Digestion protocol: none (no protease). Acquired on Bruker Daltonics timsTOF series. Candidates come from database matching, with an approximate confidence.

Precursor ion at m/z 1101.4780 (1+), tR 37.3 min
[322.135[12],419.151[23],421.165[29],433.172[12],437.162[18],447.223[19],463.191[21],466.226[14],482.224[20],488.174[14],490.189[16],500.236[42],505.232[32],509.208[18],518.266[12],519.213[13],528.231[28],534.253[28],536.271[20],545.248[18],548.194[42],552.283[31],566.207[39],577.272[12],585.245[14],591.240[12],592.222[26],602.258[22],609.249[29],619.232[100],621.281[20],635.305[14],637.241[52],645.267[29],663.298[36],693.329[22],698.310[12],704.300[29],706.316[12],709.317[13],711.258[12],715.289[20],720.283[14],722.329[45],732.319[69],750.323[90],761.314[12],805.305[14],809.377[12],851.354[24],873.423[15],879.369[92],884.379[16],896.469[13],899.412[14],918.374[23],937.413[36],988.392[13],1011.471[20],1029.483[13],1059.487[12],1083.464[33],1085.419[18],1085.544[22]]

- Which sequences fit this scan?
  ESYGEALEGF, probable

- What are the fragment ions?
  619.232 -> b6-18 | 879.369 -> b8 | 750.323 -> b7 | 732.319 -> b7-18 | 637.241 -> b6 | 722.329 -> y7 | 548.194 -> b5-18 | 566.207 -> b5 | 1083.464 -> p-18 | 421.165 -> int(YGEA) | 609.249 -> a6 | 918.374 -> b9-18 | 536.271 -> y5 | 447.223 -> y4-18 | 437.162 -> b4